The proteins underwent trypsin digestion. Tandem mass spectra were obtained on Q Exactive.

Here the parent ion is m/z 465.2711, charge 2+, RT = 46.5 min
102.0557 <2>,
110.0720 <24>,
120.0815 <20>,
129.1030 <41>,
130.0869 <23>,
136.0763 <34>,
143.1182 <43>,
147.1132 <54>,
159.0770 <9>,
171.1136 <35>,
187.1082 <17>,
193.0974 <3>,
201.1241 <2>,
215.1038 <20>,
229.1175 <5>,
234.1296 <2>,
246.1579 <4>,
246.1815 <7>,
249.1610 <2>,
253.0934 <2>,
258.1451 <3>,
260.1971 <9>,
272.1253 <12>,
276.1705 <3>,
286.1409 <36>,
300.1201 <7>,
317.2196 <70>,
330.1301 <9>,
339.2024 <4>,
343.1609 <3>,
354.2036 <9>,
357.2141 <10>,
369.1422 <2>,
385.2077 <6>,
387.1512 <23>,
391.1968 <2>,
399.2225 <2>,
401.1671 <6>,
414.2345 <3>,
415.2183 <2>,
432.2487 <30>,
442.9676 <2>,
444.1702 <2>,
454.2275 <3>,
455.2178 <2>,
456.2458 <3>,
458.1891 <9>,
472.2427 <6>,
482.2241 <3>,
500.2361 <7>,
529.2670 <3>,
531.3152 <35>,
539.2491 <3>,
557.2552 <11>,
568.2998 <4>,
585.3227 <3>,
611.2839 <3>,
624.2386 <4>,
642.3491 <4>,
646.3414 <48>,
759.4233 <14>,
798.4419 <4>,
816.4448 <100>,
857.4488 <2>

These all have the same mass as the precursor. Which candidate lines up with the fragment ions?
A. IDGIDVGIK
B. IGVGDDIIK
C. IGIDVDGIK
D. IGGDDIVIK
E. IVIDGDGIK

C = IGIDVDGIK. Ion types: b and y; matched: 8 for A, 6 for B, 10 for C, 7 for D and 5 for E.

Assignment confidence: 0.99
Ion assignments:
816.4448,y8
317.2196,y3
147.1132,y1
646.3414,y6
143.1182,a2
129.1030,y1-H2O
286.1409,internal-GID
531.3152,y5
171.1136,b2
432.2487,y4
130.0869,y1-NH3
387.1512,internal-DVDG
215.1038,internal-DV
187.1082,internal-DV-CO
759.4233,y7
272.1253,internal-VDG
330.1301,internal-DVD
260.1971,y2
385.2077,internal-GIDV
229.1175,internal-ID
798.4419,y8-H2O
414.2345,y4-H2O
201.1241,internal-ID-CO
415.2183,y4-NH3
399.2225,b4